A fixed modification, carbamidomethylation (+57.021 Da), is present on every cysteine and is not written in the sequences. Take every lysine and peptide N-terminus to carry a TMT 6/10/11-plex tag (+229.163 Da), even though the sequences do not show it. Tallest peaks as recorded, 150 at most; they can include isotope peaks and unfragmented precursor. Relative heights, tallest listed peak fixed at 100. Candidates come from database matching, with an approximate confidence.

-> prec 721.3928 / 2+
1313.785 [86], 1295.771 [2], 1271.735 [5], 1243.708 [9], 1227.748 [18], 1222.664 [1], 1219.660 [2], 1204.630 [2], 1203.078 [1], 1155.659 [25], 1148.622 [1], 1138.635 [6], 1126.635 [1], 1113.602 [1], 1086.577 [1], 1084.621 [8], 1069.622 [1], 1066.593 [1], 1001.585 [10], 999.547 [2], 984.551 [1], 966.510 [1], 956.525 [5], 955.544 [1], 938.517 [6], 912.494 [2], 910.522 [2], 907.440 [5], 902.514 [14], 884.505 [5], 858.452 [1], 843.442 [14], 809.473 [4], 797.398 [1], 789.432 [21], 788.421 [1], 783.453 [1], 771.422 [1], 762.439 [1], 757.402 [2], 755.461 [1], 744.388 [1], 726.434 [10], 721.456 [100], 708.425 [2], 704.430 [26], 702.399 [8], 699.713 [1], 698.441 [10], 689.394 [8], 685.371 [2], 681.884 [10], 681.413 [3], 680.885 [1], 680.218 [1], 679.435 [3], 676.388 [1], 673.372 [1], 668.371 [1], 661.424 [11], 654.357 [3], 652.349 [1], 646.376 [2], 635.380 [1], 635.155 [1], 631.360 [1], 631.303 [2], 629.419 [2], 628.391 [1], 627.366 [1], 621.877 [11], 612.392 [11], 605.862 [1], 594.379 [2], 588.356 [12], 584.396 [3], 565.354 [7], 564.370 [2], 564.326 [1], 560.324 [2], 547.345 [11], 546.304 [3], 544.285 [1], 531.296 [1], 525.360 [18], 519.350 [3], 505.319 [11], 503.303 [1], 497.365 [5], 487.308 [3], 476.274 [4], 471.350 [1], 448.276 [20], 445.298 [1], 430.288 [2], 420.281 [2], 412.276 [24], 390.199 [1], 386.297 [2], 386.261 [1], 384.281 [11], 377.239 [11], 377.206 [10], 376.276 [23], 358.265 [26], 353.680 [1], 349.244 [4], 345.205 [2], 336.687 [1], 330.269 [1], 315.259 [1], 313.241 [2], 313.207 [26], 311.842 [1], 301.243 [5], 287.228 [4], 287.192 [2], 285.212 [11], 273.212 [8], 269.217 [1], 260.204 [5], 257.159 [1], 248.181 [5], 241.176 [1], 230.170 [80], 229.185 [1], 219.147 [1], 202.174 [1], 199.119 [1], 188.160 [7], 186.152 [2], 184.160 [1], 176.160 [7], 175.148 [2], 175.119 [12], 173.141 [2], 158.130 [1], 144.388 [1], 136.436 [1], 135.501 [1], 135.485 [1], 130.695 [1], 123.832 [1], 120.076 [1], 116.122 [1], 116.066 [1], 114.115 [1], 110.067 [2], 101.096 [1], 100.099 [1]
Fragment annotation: 376.28 [y1] | 505.32 [y2] | 652.35 [y3] | 966.51 [y6] | 377.21 [b1] | 476.27 [b2] | 676.39 [b4] | 358.27 [y1-H2O] | 487.31 [y2-H2O] | 588.36 [y3-CH4SO] | 702.40 [y4-CH4SO] | 789.43 [y5-CH4SO] | 902.51 [y6-CH4SO] | 1001.59 [y7-CH4SO] | 412.28 [b2-CH4SO] | 525.36 [b3-CH4SO] | 612.39 [b4-CH4SO] | 726.43 [b5-CH4SO] | 448.28 [a2] | 689.39 [precursor-CH4SO++] | 230.17 [cleaved tag]
Matches:
- M(+15.99)VLSNM(+15.99)EK - 90%
Backbone bonds with an ion: 6 of 7; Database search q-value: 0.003; Source protein: Inositol monophosphatase 1 (IMPA1, P29218); Location: 174-181; Taxon: Homo sapiens

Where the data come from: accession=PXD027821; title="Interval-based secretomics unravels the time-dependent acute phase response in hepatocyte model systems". Source species: Homo sapiens. Sample conditions: material: secretome (cell culture supernatant). Proteolytic enzyme: trypsin. MS instrument: Q Exactive.